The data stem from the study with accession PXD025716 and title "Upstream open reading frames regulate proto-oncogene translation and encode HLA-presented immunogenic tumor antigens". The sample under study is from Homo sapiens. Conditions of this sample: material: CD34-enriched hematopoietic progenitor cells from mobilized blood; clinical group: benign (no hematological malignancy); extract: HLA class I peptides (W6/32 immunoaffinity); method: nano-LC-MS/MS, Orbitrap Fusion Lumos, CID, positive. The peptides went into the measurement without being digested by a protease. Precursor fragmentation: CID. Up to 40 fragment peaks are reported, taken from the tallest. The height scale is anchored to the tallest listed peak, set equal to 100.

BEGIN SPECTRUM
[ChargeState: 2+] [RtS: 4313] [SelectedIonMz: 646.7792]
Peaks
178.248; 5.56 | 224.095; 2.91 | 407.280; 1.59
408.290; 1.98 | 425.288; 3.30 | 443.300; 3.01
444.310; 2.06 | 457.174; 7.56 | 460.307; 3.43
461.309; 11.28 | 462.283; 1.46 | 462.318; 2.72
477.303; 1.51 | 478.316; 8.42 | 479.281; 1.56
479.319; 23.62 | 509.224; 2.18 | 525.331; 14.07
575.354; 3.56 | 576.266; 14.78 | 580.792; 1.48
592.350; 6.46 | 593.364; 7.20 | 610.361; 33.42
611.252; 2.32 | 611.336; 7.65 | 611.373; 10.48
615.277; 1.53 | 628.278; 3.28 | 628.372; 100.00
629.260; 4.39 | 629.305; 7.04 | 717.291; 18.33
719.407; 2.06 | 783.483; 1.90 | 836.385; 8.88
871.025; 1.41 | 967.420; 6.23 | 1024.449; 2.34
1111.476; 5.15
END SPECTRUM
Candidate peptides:
#1 YPSDLPYMGSY [confident]
PTMs: none
Bonds covered: 5 of 10
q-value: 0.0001
Organism: Homo sapiens
Peaks accounted for:
ion	m/z
y_4	457.174
b_5	576.266
y_6	717.291
b_7	836.385
b_8	967.420
b_9	1024.449
b_10	1111.476